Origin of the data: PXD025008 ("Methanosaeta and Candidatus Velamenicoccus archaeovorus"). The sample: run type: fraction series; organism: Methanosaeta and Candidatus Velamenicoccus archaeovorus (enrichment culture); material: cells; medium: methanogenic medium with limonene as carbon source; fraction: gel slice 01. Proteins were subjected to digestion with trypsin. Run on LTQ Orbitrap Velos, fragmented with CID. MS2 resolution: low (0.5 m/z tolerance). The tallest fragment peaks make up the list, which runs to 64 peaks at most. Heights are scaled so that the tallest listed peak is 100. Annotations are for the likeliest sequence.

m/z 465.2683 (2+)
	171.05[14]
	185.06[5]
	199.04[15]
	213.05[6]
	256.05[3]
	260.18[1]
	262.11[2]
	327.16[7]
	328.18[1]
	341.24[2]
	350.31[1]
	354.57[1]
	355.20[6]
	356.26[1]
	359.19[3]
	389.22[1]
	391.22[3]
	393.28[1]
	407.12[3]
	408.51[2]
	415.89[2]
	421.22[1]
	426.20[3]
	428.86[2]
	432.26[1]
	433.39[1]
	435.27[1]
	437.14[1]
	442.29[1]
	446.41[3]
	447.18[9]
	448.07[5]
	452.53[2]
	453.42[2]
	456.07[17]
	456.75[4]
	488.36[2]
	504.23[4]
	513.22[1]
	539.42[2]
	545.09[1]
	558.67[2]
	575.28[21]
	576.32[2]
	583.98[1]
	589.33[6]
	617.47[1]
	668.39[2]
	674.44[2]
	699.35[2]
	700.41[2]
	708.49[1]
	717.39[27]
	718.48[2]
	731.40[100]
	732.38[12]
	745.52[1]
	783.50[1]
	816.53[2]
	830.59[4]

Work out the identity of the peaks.
y3 +EDK at 391.22 | y4 +I at 504.23 | y5 +A at 575.28 | y6 +V at 674.44 | y7 +G at 731.40 | y8 +V at 830.59 | y8^2 at 415.89 | b2 +VV at 199.04 | b3 +G at 256.05 | b4 +V at 355.20 | b5 +A at 426.20 | b6 +I at 539.42 | a2 at 171.05 | a4 at 327.16 | prec-H2O^2 at 456.07 | b4 M+1 at 356.26 | y5 M+1 at 576.32 | y7 M+1 at 732.38

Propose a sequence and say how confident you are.
VVGVAIEDK (confidence 99%)

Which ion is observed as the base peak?
The peak at m/z 731.40 is the ion y7, which here means the last 7 residues (GVAIEDK), charge 1+.

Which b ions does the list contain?
b2, b3, b4, b5 and b6.

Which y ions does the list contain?
y3, y4, y5, y6, y7 and y8.